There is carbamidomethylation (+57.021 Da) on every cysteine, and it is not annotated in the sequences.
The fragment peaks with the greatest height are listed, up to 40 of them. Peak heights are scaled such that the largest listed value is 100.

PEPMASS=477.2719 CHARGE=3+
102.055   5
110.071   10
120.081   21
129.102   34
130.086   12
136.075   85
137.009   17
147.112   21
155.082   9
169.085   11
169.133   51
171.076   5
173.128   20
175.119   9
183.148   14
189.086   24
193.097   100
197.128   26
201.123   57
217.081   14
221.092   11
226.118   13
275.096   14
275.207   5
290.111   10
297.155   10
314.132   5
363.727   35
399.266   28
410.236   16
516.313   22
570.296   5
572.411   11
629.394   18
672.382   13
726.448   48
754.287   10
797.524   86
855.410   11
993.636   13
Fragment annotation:
147.112: y1 +K
275.207: y2 +K
572.411: y5 +AIL
797.524: y7 +PQ
399.266: y7++
993.636: y9 +PV
221.092: b2 +GY
129.102: y1-H2O
130.086: y1-NH3
290.111: b3-H2O
193.097: a2
169.133: internal-PV-CO
189.086: internal-SE-CO
197.128: internal-PV
217.081: internal-SE
226.118: internal-PQ
297.155: internal-PQA
314.132: internal-SEP
410.236: internal-PQAI
102.055: imm. E
136.075: imm. Y
Sequence: GYSEPVPQAILKK
Posterior probability: 0.99
Mods: none
Calculated mass: 1428.7977 Da
Precursor error: -2.7 ppm
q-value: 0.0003
Order not shown by the fragments: G1-Y2, S3-E4, P5-V6, P7-Q8, A9-L11

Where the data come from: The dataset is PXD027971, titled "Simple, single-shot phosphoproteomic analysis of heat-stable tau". Organisms in this study: Macaca mulatta and Rattus norvegicus. Digestion protease: trypsin. Mass spectrometer: Q Exactive.